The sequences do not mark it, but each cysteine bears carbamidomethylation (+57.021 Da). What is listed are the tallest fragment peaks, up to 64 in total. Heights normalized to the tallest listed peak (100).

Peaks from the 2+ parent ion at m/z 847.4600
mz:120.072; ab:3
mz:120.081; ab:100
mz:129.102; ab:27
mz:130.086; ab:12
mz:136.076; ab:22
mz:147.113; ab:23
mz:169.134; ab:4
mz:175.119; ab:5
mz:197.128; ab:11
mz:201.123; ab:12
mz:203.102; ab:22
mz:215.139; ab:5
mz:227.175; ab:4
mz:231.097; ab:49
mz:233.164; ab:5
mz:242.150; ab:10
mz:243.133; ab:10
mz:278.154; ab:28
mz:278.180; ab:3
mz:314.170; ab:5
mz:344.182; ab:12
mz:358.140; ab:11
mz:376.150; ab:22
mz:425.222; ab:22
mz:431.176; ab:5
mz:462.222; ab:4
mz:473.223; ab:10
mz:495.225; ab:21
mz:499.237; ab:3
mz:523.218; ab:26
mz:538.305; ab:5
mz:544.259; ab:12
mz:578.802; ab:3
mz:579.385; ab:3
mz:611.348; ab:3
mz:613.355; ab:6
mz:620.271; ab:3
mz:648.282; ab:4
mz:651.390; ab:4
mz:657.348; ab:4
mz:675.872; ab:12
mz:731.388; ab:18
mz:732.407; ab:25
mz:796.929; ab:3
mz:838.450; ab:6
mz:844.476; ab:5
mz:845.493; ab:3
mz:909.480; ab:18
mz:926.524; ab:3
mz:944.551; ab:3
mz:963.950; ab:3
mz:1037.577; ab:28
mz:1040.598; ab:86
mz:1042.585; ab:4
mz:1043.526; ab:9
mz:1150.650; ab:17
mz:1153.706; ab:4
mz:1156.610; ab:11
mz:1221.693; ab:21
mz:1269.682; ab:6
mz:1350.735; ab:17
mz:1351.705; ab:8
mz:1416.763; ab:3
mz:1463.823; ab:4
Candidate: TEIEALKEELLFMK
Confidence in the match: very high
Elemental formula: C77H128N16O24S; Monoisotopic mass: 1692.9008 Da; Explained intensity: 63%; Protein match: Keratin, type I cytoskeletal 18 (KRT18, P05783); Protein's organism: Homo sapiens; Precursor neutral mass: 1692.905 Da; Order not shown by the fragments: none
Peaks accounted for: imm F at 120.08, y1-H2O at 129.10, y1-NH3 at 130.09, y1 at 147.11, a2 at 203.10, EI-CO internal at 215.14, LL internal at 227.18, b2 at 231.10, EI internal at 243.13, y2 at 278.15, IEA internal at 314.17, b3 at 344.18, y3 at 425.22, b4 at 473.22, y4 at 538.31, b5 at 544.26, b10²⁺ at 578.80, y10²⁺ at 611.35, y5 at 651.39, b6 at 657.35, y11²⁺ at 675.87, y12²⁺ at 732.41, y13²⁺ at 796.93, precursor-H2O²⁺ at 838.45, y7 at 909.48, y8 at 1037.58, b9 at 1043.53, y9 at 1150.65, b10 at 1156.61, y10 at 1221.69, b11 at 1269.68, y11 at 1350.74, b12 at 1416.76, y12 at 1463.82

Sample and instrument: Species: Homo sapiens. The fragmentation method was HCD.